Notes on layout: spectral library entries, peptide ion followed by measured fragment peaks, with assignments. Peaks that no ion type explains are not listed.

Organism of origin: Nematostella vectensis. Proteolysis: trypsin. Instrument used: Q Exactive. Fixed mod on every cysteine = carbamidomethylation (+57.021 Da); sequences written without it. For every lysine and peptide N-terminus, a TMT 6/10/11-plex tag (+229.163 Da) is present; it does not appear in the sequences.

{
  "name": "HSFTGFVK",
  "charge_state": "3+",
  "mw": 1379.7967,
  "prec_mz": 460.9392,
  "moz": [110.071, 120.080, 159.076, 177.101, 205.096, 230.169, 238.174, 306.143, 339.232, 351.690, 359.247, 367.227, 376.274, 426.264, 436.248, 454.259, 475.341, 573.331, 583.316, 601.326, 622.409, 674.376, 679.430, 684.363, 702.373, 731.399, 741.384, 759.394, 762.463, 780.477, 878.468, 906.461],
  "int": [3, 100, 3, 9, 3, 28, 1, 2, 4, 3, 2, 26, 64, 4, 12, 36, 43, 31, 6, 11, 8, 2, 15, 17, 5, 1, 11, 25, 2, 5, 5, 2],
  "label": ["immonium H", "immonium F", "TG internal", "GF-CO internal", "GF internal", "cleaved tag", "y2++", "FTG internal", "a1", "b4++", "y1-NH3", "b1", "y1", "a2", "b2-H2O", "b2", "y2", "a3", "b3-H2O", "b3", "y3", "a4", "y4", "b4-H2O", "b4", "a5", "b5-H2O", "b5", "y5-H2O", "y5", "a6", "b6"]
}
Confidence: confident, 99%

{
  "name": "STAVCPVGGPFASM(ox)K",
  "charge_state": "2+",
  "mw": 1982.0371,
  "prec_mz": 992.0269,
  "moz": [230.170, 317.201, 376.274, 390.254, 418.249, 459.311, 461.291, 489.286, 546.343, 560.359, 588.354, 617.382, 720.388, 748.384, 861.501, 918.522, 944.506, 960.025, 975.545, 1001.528, 1058.545, 1171.665, 1331.695],
  "int": [100, 22, 33, 10, 34, 19, 20, 86, 26, 20, 83, 13, 27, 70, 19, 15, 18, 23, 33, 10, 12, 50, 18],
  "label": ["cleaved tag", "b1", "y1", "a2", "b2", "y2-CH4SO", "a3", "b3", "y3-CH4SO", "a4", "b4", "y4-CH4SO", "a5", "b5", "y6-CH4SO", "y7-CH4SO", "b7", "prec-CH4SO++", "y8-CH4SO", "b8", "b9", "y10-CH4SO", "y11-CH4SO"]
}
Confidence: confident, 99%

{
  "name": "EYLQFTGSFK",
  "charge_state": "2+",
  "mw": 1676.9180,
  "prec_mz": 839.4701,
  "moz": [120.080, 136.075, 230.169, 331.217, 359.212, 376.275, 494.280, 522.275, 523.343, 607.364, 635.358, 667.395, 735.420, 763.416, 768.443, 882.490, 910.484, 915.510, 1011.533, 1025.557, 1026.543, 1043.570, 1068.553, 1127.594, 1137.571, 1155.584, 1156.654, 1302.657, 1319.717],
  "int": [7, 5, 100, 22, 59, 35, 16, 56, 18, 12, 40, 33, 10, 47, 39, 8, 20, 36, 11, 4, 10, 24, 7, 4, 3, 11, 16, 5, 16],
  "label": ["immonium F", "immonium Y", "cleaved tag", "a1", "b1", "y1", "a2", "b2", "y2", "a3", "b3", "y4", "a4", "b4", "y5", "a5", "b5", "y6", "b6", "y7-H2O", "y7-NH3", "y7", "b7", "a8", "b8-H2O", "b8", "y8", "b9", "y9"]
}
Confidence: confident, 99%

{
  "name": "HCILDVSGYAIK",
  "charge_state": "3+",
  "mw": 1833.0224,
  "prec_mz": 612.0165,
  "moz": [110.071, 133.043, 136.075, 145.060, 187.107, 193.097, 207.112, 215.102, 221.091, 226.118, 229.118, 230.169, 235.107, 244.128, 246.126, 274.121, 284.124, 292.128, 302.134, 308.123, 339.233, 359.155, 359.248, 367.228, 376.275, 379.160, 489.358, 499.263, 527.258, 527.780, 560.395, 640.342, 723.458, 725.431, 753.425, 780.479, 867.511, 868.452, 939.525, 967.516, 1036.542, 1054.551, 1093.564, 1111.574],
  "int": [2, 4, 61, 2, 7, 8, 5, 2, 5, 2, 3, 26, 3, 2, 3, 2, 2, 3, 2, 6, 2, 2, 1, 16, 61, 3, 47, 13, 46, 2, 40, 45, 8, 3, 18, 13, 12, 100, 5, 7, 8, 2, 10, 9],
  "label": ["immonium H", "immonium C(cam)", "immonium Y", "SG internal", "VS internal", "GY-CO internal", "YA-CO internal", "DV internal", "GY internal", "VSG-H2O internal", "LD internal", "cleaved tag", "YA internal", "VSG internal", "CI-CO internal", "CI internal", "DVS-H2O internal", "GYA internal", "DVS internal", "SGY internal", "a1", "DVSG internal", "y1-NH3", "b1", "y1", "SGYA internal", "y2", "a2", "b2", "b7++", "y3", "b3", "y4", "a4", "b4", "y5", "y6", "b5", "a6", "b6", "b7-H2O", "b7", "b8-H2O", "b8"]
}
Confidence: confident, 99%

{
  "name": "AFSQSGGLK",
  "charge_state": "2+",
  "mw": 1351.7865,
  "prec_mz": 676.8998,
  "moz": [120.080, 230.169, 273.211, 376.274, 420.279, 448.274, 489.358, 507.312, 535.306, 546.378, 603.400, 635.369, 663.364, 690.432, 750.395, 801.464, 807.418, 818.490, 864.438, 905.522, 949.526, 977.522, 1052.589],
  "int": [5, 100, 19, 36, 7, 19, 5, 4, 12, 8, 15, 5, 14, 25, 8, 5, 6, 9, 13, 20, 4, 11, 20],
  "label": ["immonium F", "cleaved tag", "a1", "y1", "a2", "b2", "y2", "a3", "b3", "y3", "y4", "a4", "b4", "y5", "b5", "y6-NH3", "b6", "y6", "b7", "y7", "a8", "b8", "y8"]
}
Confidence: confident, 99%

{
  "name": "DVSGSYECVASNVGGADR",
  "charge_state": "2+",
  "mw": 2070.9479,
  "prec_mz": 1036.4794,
  "moz": [112.087, 158.092, 175.118, 186.086, 230.169, 273.118, 345.195, 416.268, 418.202, 444.263, 458.197, 475.223, 531.295, 574.291, 588.316, 647.353, 675.347, 688.333, 775.364, 810.416, 838.410, 846.400, 945.469, 967.452, 1099.486, 1105.499, 1127.481, 1226.553, 1234.541, 1297.585, 1397.602, 1484.636, 1498.660, 1541.657, 1628.689, 1727.755, 1897.829],
  "int": [12, 10, 100, 6, 38, 10, 93, 24, 6, 34, 10, 20, 23, 9, 13, 7, 21, 7, 13, 7, 13, 19, 8, 23, 6, 18, 19, 15, 11, 12, 10, 7, 8, 14, 24, 19, 8],
  "label": ["immonium R-NH3", "y1-NH3", "y1", "GGA internal", "cleaved tag", "y2-NH3", "b1", "a2", "y4", "b2", "y5-NH3", "y5", "b3", "y6", "b4", "a5", "b5", "y7", "y8", "a6", "b6", "y9", "y10", "b7", "a8", "y11", "b8", "b9", "y12", "b10", "y13", "y14", "b12", "y15", "y16", "y17", "b17"]
}
Confidence: confident, 99%